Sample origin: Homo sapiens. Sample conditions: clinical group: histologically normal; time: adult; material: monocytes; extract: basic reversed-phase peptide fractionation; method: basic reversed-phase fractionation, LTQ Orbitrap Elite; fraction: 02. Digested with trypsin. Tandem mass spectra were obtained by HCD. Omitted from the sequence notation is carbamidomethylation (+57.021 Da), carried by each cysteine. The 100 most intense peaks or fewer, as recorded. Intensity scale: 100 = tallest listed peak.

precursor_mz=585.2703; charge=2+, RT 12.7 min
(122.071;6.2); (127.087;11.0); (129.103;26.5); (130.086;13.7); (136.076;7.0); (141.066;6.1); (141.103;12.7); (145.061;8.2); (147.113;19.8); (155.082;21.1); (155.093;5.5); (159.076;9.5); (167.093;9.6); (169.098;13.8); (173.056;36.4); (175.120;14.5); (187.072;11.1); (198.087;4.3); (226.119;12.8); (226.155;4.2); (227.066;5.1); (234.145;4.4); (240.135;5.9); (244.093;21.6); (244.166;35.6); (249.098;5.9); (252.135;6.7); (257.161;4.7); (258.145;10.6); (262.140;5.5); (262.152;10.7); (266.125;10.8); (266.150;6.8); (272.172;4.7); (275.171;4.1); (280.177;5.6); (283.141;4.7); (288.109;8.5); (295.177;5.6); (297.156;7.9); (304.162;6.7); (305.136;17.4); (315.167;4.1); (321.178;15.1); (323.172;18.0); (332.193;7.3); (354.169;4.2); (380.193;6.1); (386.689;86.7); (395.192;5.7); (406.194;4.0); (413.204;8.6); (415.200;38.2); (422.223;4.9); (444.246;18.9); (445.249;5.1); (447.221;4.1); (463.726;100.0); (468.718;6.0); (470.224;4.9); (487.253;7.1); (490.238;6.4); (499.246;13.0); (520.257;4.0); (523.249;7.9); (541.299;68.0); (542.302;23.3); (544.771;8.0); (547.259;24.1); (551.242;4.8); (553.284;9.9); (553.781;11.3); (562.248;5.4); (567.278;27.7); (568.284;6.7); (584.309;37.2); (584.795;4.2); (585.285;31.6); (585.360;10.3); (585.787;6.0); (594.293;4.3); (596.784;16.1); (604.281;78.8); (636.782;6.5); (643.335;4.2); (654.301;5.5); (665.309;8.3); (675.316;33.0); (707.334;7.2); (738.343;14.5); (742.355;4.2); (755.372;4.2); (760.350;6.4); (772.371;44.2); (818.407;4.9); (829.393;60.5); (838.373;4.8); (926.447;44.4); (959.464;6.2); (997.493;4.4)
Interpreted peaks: y1 +R (175.12) | y2 +S (262.15) | y6 (490.24) | y7 +G (547.26) | y8 +G (604.28) | y9 +A (675.32) | y10 +P (772.37) | y10++ (386.69) | y11 +G (829.39) | y11++ (415.20) | y12 +P (926.45) | y12++ (463.73) | y13++ +A (499.25) | b1 +(+43.01)-E (173.06) | b2 +A (244.09) | y11-H2O++ (406.19) | a1 (145.06) | internal-PG-CO (127.09) | internal-AP-CO (141.10) | internal-PG (155.08) | internal-AP (169.10) | internal-APG (226.12) | internal-PGP (252.14) | internal-GPAG (283.14) | internal-APGP (323.17) | internal-PGPAG (380.19)
Best candidate: (+43.01)-EAPGPAGGGGGGSR (99%)
Molecular formula: C45H72N18O19 | Theoretical neutral mass: 1168.5221 Da | Error: +3.4 ppm | Matched intensity: 50% | Bonds covered: 10 of 13 | Protein match: Telomerase RNA component interacting RNase (TRIR, Q9BQ61) | Taxon: Homo sapiens | Residues whose order the peaks leave open: none